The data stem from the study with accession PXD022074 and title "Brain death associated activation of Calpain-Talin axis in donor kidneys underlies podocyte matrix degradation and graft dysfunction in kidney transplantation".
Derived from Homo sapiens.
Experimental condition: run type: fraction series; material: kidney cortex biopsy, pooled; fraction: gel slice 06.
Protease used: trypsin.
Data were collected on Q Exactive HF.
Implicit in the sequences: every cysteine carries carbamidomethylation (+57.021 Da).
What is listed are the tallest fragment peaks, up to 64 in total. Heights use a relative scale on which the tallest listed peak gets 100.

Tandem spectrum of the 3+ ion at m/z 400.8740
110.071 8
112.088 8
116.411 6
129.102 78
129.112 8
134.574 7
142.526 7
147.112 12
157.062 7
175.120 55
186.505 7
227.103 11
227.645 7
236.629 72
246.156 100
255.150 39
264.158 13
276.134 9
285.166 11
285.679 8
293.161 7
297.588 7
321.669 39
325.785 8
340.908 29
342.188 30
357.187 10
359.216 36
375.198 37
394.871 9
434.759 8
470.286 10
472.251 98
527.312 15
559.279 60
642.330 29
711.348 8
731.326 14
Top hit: RQGKGDSPEAR
Match confidence: 99%
Lower-ranked matches: n/a
Modified residues: none
Mass error: -0.4 ppm
Intensity explained: 73%
Bond coverage: 9 of 10
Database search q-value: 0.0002
Protein: Vinculin (VCL, P18206)
Position in protein: 450-460
Precursor neutral mass: 1199.600 Da
Peak annotations: 112.088 (Imm-R-17); 129.112 (a1); 134.574 (b2-17^2); 175.120 (y1); 227.103 (PE internal); 236.629 (y4^2); 246.156 (y2); 255.150 (b5-18^2); 264.158 (b5^2); 285.166 (b2); 321.669 (b6^2); 342.188 (b3); 357.187 (y3-18); 375.198 (y3); 394.871 (p-18^3); 470.286 (b4); 472.251 (y4); 527.312 (b5); 559.279 (y5); 642.330 (b6); 711.348 (b7-18); 731.326 (y7)